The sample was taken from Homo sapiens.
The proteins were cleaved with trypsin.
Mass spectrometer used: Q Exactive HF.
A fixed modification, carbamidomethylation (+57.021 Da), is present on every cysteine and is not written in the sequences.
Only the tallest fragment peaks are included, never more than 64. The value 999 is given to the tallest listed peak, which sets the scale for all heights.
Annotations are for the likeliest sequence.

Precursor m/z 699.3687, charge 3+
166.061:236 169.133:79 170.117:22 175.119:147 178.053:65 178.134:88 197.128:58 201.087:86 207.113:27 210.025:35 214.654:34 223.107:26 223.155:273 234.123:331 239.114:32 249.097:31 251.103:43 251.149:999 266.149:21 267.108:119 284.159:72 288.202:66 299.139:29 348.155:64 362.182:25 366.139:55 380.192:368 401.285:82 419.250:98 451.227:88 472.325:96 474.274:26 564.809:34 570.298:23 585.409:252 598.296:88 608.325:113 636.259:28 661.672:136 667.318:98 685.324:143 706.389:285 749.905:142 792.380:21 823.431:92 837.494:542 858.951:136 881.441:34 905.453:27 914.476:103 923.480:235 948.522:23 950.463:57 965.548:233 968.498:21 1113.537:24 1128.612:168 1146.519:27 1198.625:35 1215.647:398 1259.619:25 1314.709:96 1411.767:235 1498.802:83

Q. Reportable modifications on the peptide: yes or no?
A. No modification to report.

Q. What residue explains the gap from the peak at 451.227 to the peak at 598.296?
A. The spacing comes out at 147.069. That corresponds to phenylalanine (F), residue mass 147.068.

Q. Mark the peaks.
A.
y1 +R 175.12
y2 +L 288.20
y3 +L 401.29
y4 +A 472.33
y5 +L 585.41
y7 +HD 837.49
y7++ 419.25
y8 +Q 965.55
y9 +Y 1128.61
y9++ 564.81
y10 +S 1215.65
y10++ 608.33
y11 +V 1314.71
y12 +P 1411.77
y12++ 706.39
y13 +S 1498.80
y13++ 749.91
y14++ +F 823.43
y15++ +A 858.95
y16++ +E 923.48
y17+++ +H 661.67
b2 +LH 251.15
b3 +E 380.19
b4 +A 451.23
b5 +F 598.30
b6 +S 685.32
b8 +PV 881.44
b11 +SYQ 1259.62
y8-NH3 948.52
y8-H2O++ 474.27
y10-NH3 1198.63
y16-H2O++ 914.48
b3-H2O 362.18
b6-H2O 667.32
b9-H2O 950.46
b10-H2O 1113.54
a2 223.16
a5 570.30
int(PV-CO) 169.13
int(PV) 197.13
int(EA) 201.09
int(SY-CO) 223.11
int(HE-CO) 239.11
int(HE-H2O) 249.10
int(SY) 251.10
int(SPV-H2O) 266.15
int(HE) 267.11
int(SPV) 284.16
int(EAF) 348.16

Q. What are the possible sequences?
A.
1. LHEAFSPVSYQHDLALLR	99%